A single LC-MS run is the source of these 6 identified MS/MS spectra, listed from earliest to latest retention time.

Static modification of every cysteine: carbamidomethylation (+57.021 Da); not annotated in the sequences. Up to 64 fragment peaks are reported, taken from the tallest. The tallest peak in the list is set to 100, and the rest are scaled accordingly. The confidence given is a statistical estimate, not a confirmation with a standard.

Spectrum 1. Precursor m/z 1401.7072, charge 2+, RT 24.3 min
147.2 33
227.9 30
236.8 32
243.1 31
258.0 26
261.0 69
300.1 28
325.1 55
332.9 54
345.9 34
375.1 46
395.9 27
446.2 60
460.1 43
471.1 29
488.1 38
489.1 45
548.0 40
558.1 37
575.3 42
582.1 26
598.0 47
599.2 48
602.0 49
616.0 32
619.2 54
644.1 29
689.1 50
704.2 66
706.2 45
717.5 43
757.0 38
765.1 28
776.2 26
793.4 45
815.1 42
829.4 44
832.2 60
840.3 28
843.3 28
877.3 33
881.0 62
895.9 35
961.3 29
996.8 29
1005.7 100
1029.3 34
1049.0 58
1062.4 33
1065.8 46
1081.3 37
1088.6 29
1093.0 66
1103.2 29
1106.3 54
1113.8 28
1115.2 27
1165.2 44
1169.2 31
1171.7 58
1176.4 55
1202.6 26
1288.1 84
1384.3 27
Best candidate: INPYMSSPCHVEVILTEKEELVSK, very strong
PTMs: only the fixed ones; Molecular formula: C123H200N30O40S2; Error: +0.7 ppm; Protein match: Large ribosomal subunit protein uL22 (RpL17, Q9W3W8); Order not shown by the fragments: I1-N2, S7-L15, E17-K18, V22-K24
Matched peaks:
- 227.9: b2
- 325.1: b3
- 332.9: y3
- 446.2: y4
- 460.1: a4
- 471.1: b4-NH3
- 488.1: b4
- 575.3: y5
- 619.2: b5
- 704.2: y6
- 706.2: b6
- 765.1: a7
- 776.2: b7-NH3
- 961.3: y8
- 1049.0: y18++
- 1062.4: y9
- 1288.1: y22++

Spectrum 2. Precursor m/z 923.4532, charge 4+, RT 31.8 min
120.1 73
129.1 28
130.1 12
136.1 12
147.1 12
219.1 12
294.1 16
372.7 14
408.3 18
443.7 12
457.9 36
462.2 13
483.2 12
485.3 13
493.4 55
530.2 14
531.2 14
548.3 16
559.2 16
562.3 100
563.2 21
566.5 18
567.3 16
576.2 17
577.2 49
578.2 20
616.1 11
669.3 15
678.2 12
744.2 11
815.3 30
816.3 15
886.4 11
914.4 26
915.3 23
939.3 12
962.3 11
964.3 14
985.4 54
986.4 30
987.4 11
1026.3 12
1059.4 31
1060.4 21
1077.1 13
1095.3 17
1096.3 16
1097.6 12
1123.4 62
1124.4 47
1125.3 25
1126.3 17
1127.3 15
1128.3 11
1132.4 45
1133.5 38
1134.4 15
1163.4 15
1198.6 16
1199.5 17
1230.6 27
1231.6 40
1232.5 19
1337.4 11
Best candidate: KIGYNPAAVAFVPISGWHGDNMLEPSTNM(+15.99)PWFK, very strong
PTMs: oxidation on M29; Molecular formula: C171H248N42O46S2; Error: +1.0 ppm; Protein match: Elongation factor 1-alpha 1 (eEF1alpha1, P08736); Order not shown by the fragments: K1-Y4, P6-A7, P13-M22, L23-E24, T27-M29, P30-W31
Matched peaks:
- 120.1: immonium F
- 136.1: immonium Y
- 147.1: y1
- 294.1: y2
- 372.7: b7++
- 408.3: b8++
- 457.9: b9++
- 493.4: b10++
- 559.2: b5-NH3 or y4-H2O
- 562.3: y9++
- 576.2: b5
- 577.2: y4
- 578.2: y4 13C
- 616.1: b12++
- 744.2: b7
- 815.3: b8
- 816.3: b8 13C
- 886.4: b17++ or a9
- 914.4: b9
- 939.3: y7
- 985.4: b10
- 986.4: b10 13C
- 1026.3: y8
- 1077.1: y29+++
- 1123.4: y9
- 1124.4: y9 13C
- 1132.4: b11
- 1133.5: b11 13C
- 1163.4: b22++
- 1230.6: y21++
- 1231.6: b12
- 1232.5: b12 13C

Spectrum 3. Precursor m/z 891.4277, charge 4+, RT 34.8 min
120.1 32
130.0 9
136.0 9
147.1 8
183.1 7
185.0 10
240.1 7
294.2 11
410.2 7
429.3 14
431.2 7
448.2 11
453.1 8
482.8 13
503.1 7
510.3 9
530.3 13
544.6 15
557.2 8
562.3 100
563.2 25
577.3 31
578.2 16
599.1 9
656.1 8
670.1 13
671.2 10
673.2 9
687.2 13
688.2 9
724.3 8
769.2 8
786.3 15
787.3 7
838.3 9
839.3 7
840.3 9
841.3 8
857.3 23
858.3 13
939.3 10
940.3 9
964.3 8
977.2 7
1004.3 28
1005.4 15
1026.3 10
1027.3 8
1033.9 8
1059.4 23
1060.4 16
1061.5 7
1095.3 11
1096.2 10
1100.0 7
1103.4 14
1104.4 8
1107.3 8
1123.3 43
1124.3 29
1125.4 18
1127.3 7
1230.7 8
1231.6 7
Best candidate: IGYNPAAVAFVPISGWHGDNMLEPSTNM(+15.99)PWFK, very strong
PTMs: oxidation on M28; Molecular formula: C165H236N40O45S2; Error: -0.9 ppm; Protein match: Elongation factor 1-alpha 1 (eEF1alpha1, P08736); Order not shown by the fragments: I1-N4, P5-A7, P12-N20, M21-E23, P29-W30
Matched peaks:
- 120.1: immonium F
- 130.0: y1-NH3
- 136.0: immonium Y
- 147.1: y1
- 294.2: y2
- 429.3: b9++
- 431.2: b4-NH3
- 448.2: b4
- 562.3: y9++
- 577.3: y4
- 578.2: y4 13C
- 599.1: b6-NH3
- 670.1: b7-NH3
- 687.2: b7
- 724.3: y5
- 769.2: b8-NH3
- 786.3: b8
- 787.3: b8 13C
- 838.3: y6
- 840.3: b9-NH3
- 857.3: b9
- 858.3: b9 13C
- 939.3: y7
- 1004.3: b10
- 1005.4: b10 13C
- 1026.3: y8
- 1027.3: y8 13C
- 1033.9: b20++
- 1103.4: b11
- 1104.4: b11 13C
- 1123.3: y9
- 1124.3: y9 13C
- 1230.7: y21++

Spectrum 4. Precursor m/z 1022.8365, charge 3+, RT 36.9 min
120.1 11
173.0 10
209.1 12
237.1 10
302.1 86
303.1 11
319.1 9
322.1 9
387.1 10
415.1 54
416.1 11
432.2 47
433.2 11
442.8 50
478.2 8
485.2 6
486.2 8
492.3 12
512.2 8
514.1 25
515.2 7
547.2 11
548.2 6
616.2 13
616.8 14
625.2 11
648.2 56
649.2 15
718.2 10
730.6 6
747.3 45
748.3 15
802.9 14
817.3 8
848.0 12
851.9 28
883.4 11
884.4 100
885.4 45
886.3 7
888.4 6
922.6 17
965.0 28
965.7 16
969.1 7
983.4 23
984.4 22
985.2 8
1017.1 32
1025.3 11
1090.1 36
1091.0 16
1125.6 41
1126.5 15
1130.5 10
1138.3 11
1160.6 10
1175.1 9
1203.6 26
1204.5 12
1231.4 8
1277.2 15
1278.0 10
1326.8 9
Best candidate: DGEIVFGVAHIYASFNDTFVHVTDLSGR, very strong
PTMs: none; Molecular formula: C139H204N36O43; Error: -0.2 ppm; Protein match: Small ribosomal subunit protein uS11A (RpS14a, C0HKA0); Order not shown by the fragments: D1-G2, I11-Y12, F15-D17, S26-R28
Matched peaks:
- 120.1: immonium F
- 173.0: b2
- 302.1: b3
- 319.1: y3
- 387.1: a4
- 415.1: b4
- 416.1: b4 13C
- 432.2: y4
- 433.2: y4 13C
- 442.8: y8++
- 486.2: a5
- 492.3: y9++
- 514.1: b5
- 515.2: b5 13C
- 547.2: y5
- 616.2: y11++
- 648.2: y6
- 649.2: y6 13C
- 718.2: b7
- 730.6: b14++
- 747.3: y7
- 748.3: y7 13C
- 802.9: y22+++
- 817.3: b8
- 848.0: y15++
- 851.9: b16-H2O++ or y23+++
- 883.4: y16++
- 884.4: y8
- 885.4: y8 13C
- 888.4: b9
- 922.6: y25+++
- 965.0: y17++ or b27+++
- 965.7: y26+++
- 969.1: b18++
- 983.4: y9
- 1017.1: parent-H2O+++
- 1025.3: b10
- 1090.1: y19++
- 1125.6: y20++
- 1130.5: y10
- 1160.6: b21++
- 1175.1: y21++
- 1203.6: y22++
- 1277.2: y23++
- 1326.8: y24++

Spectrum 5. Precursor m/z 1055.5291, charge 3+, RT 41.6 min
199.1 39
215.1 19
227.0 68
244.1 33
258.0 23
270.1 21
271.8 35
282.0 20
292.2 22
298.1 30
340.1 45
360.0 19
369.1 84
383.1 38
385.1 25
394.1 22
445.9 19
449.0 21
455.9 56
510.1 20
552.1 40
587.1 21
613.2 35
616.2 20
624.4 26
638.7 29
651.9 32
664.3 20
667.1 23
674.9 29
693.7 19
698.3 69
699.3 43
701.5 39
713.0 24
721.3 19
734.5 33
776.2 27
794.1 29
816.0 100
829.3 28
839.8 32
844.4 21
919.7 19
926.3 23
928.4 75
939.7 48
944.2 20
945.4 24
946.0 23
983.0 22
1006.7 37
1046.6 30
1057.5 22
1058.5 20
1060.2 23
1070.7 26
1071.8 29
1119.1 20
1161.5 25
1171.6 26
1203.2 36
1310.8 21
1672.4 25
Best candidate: AVTLSGSAEQITQCIYQICLVMLESPPR, strong
PTMs: only the fixed ones; Molecular formula: C136H226N36O44S3; Error: -1.9 ppm; Protein match: Mushroom-body expressed, isoform K (mub, M9NEH9); Order not shown by the fragments: A1-L4, S5-S7, A8-E9, I11-Q13, C14-L20, L23-E24, P26-R28
Matched peaks:
- 244.1: a3
- 271.8: y2 or b3
- 369.1: y3
- 385.1: b4
- 455.9: y4
- 616.2: b7
- 698.3: y6
- 816.0: b9
- 829.3: y7
- 926.3: b10-H2O or b17++
- 928.4: y8
- 939.7: y15++
- 944.2: b10
- 1119.1: b20++

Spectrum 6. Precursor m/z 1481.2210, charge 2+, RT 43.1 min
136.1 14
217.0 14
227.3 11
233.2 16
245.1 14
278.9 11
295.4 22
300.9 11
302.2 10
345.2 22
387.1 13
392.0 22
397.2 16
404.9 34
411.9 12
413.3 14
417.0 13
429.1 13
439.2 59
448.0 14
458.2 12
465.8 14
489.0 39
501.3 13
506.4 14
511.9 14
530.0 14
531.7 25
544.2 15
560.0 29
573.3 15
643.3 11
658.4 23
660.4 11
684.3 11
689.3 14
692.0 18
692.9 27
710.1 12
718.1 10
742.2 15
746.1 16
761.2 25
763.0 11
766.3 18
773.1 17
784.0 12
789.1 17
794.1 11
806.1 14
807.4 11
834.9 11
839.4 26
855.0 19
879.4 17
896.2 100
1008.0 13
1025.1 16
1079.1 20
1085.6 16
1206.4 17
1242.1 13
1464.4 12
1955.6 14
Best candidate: YLDEGDLISAEVQNIFEEGSLSLYTR, strong
PTMs: none; Molecular formula: C131H201N31O47; Error: -0.6 ppm; Order not shown by the fragments: Y1-D3, E4-D6, I8-S9, A10-E11, V12-E17, S20-L23, Y24-R26
Matched peaks:
- 392.0: b3
- 439.2: y3
- 560.0: b5-H2O
- 692.9: b6
- 806.1: b7
- 839.4: y7
- 879.4: y8-NH3
- 896.2: y8
- 1025.1: y9
- 1206.4: b11
- 1955.6: y17

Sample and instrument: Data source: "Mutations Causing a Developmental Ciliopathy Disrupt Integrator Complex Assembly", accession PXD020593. The study covers Drosophila melanogaster and Homo sapiens. Sample details: strain: S2. Proteins were digested with trypsin. Instrument | Orbitrap Fusion. Fragment tolerance: 0.5 m/z.